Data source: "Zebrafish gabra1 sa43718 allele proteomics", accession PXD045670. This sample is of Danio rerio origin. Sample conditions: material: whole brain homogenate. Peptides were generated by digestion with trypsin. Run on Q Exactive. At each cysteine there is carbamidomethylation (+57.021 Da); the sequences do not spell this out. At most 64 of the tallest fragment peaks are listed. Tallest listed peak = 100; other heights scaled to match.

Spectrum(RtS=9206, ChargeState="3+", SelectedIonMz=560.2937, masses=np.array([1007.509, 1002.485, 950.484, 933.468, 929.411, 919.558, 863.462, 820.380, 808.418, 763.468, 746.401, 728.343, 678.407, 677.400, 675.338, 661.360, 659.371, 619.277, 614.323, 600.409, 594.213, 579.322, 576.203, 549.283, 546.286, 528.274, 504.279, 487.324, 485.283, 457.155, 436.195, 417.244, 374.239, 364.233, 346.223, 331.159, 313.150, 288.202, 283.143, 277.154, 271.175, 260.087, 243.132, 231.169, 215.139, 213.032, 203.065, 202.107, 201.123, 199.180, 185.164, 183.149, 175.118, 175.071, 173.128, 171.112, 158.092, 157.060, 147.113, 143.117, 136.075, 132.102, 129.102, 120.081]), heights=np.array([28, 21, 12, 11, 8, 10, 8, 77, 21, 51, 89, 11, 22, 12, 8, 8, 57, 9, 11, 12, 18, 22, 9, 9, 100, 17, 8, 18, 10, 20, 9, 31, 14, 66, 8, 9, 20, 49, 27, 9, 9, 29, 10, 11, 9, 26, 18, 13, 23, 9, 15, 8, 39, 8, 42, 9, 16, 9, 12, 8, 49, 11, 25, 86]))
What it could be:
1. LIHPDEDISLEELR: almost certain
Monoisotopic mass: 1677.8574 Da
Mass error: +1.1 ppm
Explained intensity: 48%
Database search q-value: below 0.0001
Order not shown by the fragments: L1-H3, P4-D7
Assignments: y1 = 175.118 | y2 = 288.202 | y3 = 417.244 | y4 = 546.286 | y5 = 659.371 | y6 = 746.401 | b3 = 364.233 | b7 = 820.380 | b8 = 933.468 | y1-NH3 = 158.092 | y2-NH3 = 271.175 | y4-H2O = 528.274 | b3-H2O = 346.223 | b9-H2O = 1002.485 | a2 = 199.180 | int IS-CO = 173.128 | int IS = 201.123 | int LE-CO = 215.139 | int LE = 243.132 | int PDED = 457.155